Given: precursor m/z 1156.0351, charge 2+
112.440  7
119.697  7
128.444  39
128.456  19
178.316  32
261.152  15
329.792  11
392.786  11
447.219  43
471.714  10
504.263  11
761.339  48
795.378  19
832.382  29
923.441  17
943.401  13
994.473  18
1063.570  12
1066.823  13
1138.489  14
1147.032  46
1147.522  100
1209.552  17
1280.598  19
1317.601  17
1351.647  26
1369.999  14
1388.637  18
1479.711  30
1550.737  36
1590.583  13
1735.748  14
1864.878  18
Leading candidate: RFAEQYQASQAAQAGGAEGENK, 0.99
Modified residues: none | Precursor mass error: -3.0 ppm | Explained intensity: 72% | Backbone bonds with an ion: 11 of 21 | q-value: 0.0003 | Precursor neutral mass: 2310.056 Da
Assigned peaks: y2 (261.152), y4 (447.219), y8 (761.339), y9 (832.382), y14 (1317.601), y15 (1388.637), b4 (504.263), b6 (795.378), b7 (923.441), b8 (994.473), b10 (1209.552), b11 (1280.598), b12 (1351.647), b13 (1479.711), b14 (1550.737), b18 (1864.878), y10-NH3 (943.401), precursor-H2O^2 (1147.032), precursor-NH3^2 (1147.522)

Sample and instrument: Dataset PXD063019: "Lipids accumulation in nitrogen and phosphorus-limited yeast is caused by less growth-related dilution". Organisms in this study: Yarrowia lipolytica and Rhodotorula toruloides. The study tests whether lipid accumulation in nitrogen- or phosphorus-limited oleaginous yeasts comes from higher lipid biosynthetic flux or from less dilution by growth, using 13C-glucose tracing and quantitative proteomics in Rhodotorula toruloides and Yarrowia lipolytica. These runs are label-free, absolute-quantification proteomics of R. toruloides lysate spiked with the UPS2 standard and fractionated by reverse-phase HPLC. Protease: trypsin. Fragmentation: HCD.